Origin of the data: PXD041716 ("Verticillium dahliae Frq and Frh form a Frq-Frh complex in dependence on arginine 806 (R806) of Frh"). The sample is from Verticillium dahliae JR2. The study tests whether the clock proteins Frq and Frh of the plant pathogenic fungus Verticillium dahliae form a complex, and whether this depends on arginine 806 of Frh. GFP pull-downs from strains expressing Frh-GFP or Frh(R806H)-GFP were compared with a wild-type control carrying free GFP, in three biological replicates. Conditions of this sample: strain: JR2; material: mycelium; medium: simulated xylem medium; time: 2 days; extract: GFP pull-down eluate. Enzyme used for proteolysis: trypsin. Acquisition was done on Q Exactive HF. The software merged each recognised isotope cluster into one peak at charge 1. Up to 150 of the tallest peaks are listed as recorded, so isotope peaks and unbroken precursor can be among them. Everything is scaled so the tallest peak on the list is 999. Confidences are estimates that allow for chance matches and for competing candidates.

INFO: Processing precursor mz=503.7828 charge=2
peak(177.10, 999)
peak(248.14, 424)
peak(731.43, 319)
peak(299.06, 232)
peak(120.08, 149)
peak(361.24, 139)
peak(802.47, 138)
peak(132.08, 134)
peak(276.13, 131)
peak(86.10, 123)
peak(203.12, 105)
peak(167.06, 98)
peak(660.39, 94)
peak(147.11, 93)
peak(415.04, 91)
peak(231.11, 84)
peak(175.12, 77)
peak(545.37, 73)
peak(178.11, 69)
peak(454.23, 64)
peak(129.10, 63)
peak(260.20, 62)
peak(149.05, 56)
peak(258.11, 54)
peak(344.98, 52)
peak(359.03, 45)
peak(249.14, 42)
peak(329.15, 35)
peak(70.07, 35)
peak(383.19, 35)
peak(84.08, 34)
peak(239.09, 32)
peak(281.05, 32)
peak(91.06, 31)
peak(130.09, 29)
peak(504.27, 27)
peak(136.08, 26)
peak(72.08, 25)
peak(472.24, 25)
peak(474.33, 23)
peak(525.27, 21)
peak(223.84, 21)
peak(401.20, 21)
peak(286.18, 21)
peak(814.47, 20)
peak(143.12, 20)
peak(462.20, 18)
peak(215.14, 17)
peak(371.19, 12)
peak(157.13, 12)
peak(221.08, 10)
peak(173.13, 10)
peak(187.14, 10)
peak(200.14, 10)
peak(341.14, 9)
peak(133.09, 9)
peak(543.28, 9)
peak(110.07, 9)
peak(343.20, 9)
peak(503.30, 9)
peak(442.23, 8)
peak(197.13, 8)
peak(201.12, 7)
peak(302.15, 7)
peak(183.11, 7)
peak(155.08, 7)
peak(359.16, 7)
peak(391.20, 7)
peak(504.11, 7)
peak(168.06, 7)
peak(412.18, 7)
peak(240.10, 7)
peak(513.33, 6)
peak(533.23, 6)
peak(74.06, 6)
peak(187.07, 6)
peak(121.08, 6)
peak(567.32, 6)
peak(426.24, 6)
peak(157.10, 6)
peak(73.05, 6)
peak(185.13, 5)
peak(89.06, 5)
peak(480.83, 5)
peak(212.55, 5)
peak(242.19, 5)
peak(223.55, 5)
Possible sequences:
- (+57.02)-FAADAITLK, fairly confident
PTMs: carbamidomethylation on the N-terminus
Calculated monoisotopic mass: 1005.5495 Da
Matched intensity: 67%
Cleavages seen: 8 of 8
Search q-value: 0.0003
Protein: Transaldolase (BJF96_g5255, A0A444RSW9)
Position in protein: 307-315
Taxon: Verticillium dahliae
Observed mass: 1005.551 Da
Residues whose order the peaks leave open: none
Fragment matches:
147.11  y1
260.20  y2
361.24  y3
474.33  y4
545.37  y5
660.39  y6
731.43  y7
802.47  y8
276.13  b2
462.20  b4
129.10  y1-H2O
130.09  y1-NH3
242.19  y2-H2O
177.10  a1
248.14  a2
157.13  int(AI-CO)
185.13  int(AI)
187.07  int(AD)
187.14  int(IT-CO)
197.13  int(IT-H2O)
215.14  int(IT)
258.11  int(AAD)
286.18  int(AIT)
329.15  int(AADA)
371.19  int(ADAI)
401.20  int(DAIT)
74.06  immonium T
84.08  immonium K-NH3
86.10  immonium L/I
120.08  immonium F
121.08  immonium F isotope
178.11  a1 isotope
249.14  a2 isotope